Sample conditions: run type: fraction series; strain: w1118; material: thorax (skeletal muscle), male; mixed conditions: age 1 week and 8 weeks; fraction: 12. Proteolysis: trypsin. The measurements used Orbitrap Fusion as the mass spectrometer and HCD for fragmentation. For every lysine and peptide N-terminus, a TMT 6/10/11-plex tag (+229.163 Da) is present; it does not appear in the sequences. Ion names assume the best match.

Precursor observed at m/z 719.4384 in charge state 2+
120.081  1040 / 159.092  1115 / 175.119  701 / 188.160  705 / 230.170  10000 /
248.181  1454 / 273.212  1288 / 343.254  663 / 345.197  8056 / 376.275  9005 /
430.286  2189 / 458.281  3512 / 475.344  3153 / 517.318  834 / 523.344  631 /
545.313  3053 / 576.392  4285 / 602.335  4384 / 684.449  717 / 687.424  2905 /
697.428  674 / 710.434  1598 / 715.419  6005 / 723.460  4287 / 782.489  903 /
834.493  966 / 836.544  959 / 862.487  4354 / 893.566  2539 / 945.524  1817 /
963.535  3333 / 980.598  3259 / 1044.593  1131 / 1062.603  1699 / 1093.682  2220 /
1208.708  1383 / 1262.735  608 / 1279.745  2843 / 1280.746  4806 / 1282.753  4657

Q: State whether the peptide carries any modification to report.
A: None to report.

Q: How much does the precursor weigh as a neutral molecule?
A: Neutral mass = 2 × (m/z − 1.00728) = 1436.862 Da.

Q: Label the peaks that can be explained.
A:
376.275	y1
475.344	y2
576.392	y3
723.460	y4
836.544	y5
893.566	y6
980.598	y7
1093.682	y8
345.197	b1
458.281	b2
545.313	b3
602.335	b4
715.419	b5
862.487	b6
963.535	b7
1062.603	b8
945.524	b7-H2O
1044.593	b8-H2O
430.286	a2
517.318	a3
687.424	a5
834.493	a6
710.434	prec-H2O++
120.081	imm. F
230.170	tag ion

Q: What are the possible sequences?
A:
* DLSGLFTVK | confident

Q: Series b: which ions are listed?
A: b1, b2, b3, b4, b5, b6, b7 and b8.

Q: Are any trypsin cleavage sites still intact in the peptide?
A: There are none.